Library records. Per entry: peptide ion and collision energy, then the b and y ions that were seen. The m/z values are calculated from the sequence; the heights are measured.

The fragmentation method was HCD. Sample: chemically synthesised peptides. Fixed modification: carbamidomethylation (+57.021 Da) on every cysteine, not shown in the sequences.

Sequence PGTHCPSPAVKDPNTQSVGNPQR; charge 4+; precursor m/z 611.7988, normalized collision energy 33
-----
155.081 / 11 b2
175.119 / 14 y1
200.619 / 4 y3++
256.129 / 5 b3
277.113 / 5 b5++
335.685 / 4 y6++
369.155 / 39 b7++
393.188 / 8 b4
400.230 / 27 y3
417.682 / 4 b8++
453.200 / 14 b9++
502.735 / 6 b10++
514.273 / 14 y4
520.581 / 10 b15+++
553.219 / 21 b5
571.295 / 100 y5
592.277 / 5 b17+++
599.302 / 9 y11++
624.296 / 13 b12++
670.363 / 22 y6
729.843 / 12 b14++
730.355 / 15 y20+++
737.304 / 16 b7
757.395 / 61 y7
770.397 / 7 y14++
780.367 / 12 b15++
844.396 / 6 b16++
854.442 / 14 y16++
885.454 / 9 y8
887.912 / 5 b17++
905.393 / 7 b9
1004.462 / 8 b10
1197.597 / 6 y11
-----

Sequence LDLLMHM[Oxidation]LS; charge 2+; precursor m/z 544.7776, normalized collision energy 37
-----
106.050 / 9 y1
110.071 / 33 immonium H
219.134 / 9 y2
229.118 / 100 b2
342.202 / 49 b3
366.169 / 17 y3
435.714 / 2 b7++
455.286 / 4 b4
503.228 / 55 y4
586.327 / 1 b5
634.269 / 26 y5
723.386 / 7 b6
747.353 / 15 y6
860.437 / 11 y7
870.421 / 11 b7
975.464 / 10 y8
-----

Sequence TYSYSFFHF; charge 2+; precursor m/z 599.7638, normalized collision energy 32
-----
166.086 / 6 y1
265.118 / 37 b2
303.145 / 88 y2
352.150 / 10 b3
450.214 / 26 y3
597.282 / 13 y4
684.314 / 34 y5
847.377 / 22 y6
934.409 / 100 y7
1097.473 / 5 y8
-----

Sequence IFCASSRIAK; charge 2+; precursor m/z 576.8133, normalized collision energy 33
-----
147.113 / 17 y1
218.150 / 7 y2
261.160 / 26 b2
331.234 / 2 y3
366.722 / 1 y7++
411.700 / 4 b7++
421.190 / 10 b3
446.737 / 53 y8++
487.335 / 2 y4
520.271 / 61 y9++
574.367 / 8 y5
661.399 / 32 y6
732.436 / 52 y7
822.393 / 5 b7
892.467 / 100 y8
935.477 / 4 b8
1006.514 / 8 b9
1039.535 / 19 y9
-----

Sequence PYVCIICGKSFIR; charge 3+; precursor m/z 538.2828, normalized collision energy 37
-----
175.119 / 68 y1
261.123 / 55 b2
288.203 / 12 y2
360.192 / 17 b3
434.229 / 20 y7++
435.271 / 7 y3
520.222 / 28 b4
522.303 / 43 y4
547.313 / 4 y9++
627.328 / 18 y10++
633.307 / 8 b5
650.398 / 12 y5
676.862 / 7 y11++
707.420 / 62 y6
758.394 / 5 y12++
867.451 / 100 y7
980.535 / 80 y8
1093.619 / 26 y9
1253.649 / 18 y10
-----

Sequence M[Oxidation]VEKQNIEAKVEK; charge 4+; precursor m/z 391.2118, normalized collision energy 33
-----
147.113 / 85 y1
188.116 / 6 y3++
247.111 / 8 b2
252.163 / 7 y4++
276.155 / 53 y2
287.682 / 58 y5++
352.203 / 7 y6++
375.224 / 100 y3
376.154 / 5 b3
408.745 / 11 y7++
465.766 / 5 y8++
503.319 / 26 y4
529.796 / 3 y9++
574.356 / 51 y5
593.843 / 7 y10++
703.398 / 55 y6
746.350 / 8 b6
930.525 / 7 y8
-----

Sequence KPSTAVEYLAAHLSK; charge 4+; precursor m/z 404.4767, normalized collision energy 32
-----
147.113 / 9 y1
157.097 / 1 b3++
226.155 / 15 b2
234.145 / 14 y2
242.648 / 8 y4++
278.166 / 9 y5++
301.508 / 1 y8+++
313.187 / 3 b3
313.685 / 23 y6++
347.229 / 17 y3
370.227 / 19 y7++
414.235 / 13 b4
451.758 / 4 y8++
484.288 / 24 y4
485.272 / 100 b5
516.280 / 2 y9++
555.325 / 34 y5
584.340 / 29 b6
626.362 / 75 y6
695.372 / 1 y13++
713.383 / 10 b7
739.446 / 27 y7
876.446 / 1 b8
902.509 / 5 y8
1031.552 / 1 y9
-----

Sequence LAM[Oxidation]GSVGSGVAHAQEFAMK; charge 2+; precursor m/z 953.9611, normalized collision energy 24
-----
147.113 / 17 y1
349.190 / 13 y3
496.259 / 18 y4
753.360 / 12 y6
759.872 / 16 y15++
788.383 / 13 y16++
815.388 / 38 b17++
824.397 / 20 y7
861.901 / 87 y17++
880.908 / 26 b18++
897.419 / 12 y18++
946.466 / 17 b11
961.456 / 34 y8
1032.493 / 43 y9
1083.525 / 24 b12
1188.583 / 32 y11
1275.615 / 29 y12
1332.636 / 100 y13
1411.663 / 16 b15
1431.705 / 37 y14
1575.758 / 21 y16
-----

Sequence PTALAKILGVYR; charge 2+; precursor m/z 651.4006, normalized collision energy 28
-----
175.119 / 13 y1
199.108 / 21 b2
270.145 / 54 b3
338.182 / 11 y2
383.229 / 48 b4
424.771 / 3 y7++
437.251 / 8 y3
454.266 / 41 b5
460.290 / 4 y8++
494.272 / 55 y4
516.832 / 10 y9++
552.350 / 70 y10++
582.361 / 25 b6
602.874 / 59 y11++
607.356 / 63 y5
695.445 / 32 b7
720.440 / 85 y6
808.529 / 26 b8
848.535 / 85 y7
865.551 / 3 b9
919.572 / 100 y8
964.619 / 5 b10
1032.656 / 32 y9
1103.693 / 25 y10
1127.682 / 5 b11
1204.741 / 9 y11
-----

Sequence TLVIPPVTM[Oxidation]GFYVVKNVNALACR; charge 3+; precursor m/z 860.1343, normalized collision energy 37
-----
175.119 / 5 y1
215.139 / 100 b2
314.207 / 51 b3
406.187 / 8 y3
590.308 / 6 y5
704.351 / 14 y6
803.419 / 14 y7
917.462 / 24 y8
1045.557 / 27 y9
1076.556 / 18 y19++
1144.625 / 15 y10
1243.694 / 10 y11
1406.757 / 12 y12
1610.847 / 8 y14
-----

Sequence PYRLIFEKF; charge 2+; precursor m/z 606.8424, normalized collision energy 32
-----
166.086 / 19 y1
294.181 / 24 y2
417.224 / 13 b3
423.224 / 8 y3
524.303 / 14 b8++
530.309 / 8 b4
643.393 / 31 b5
790.461 / 34 b6
919.504 / 100 b7
1047.599 / 12 b8
-----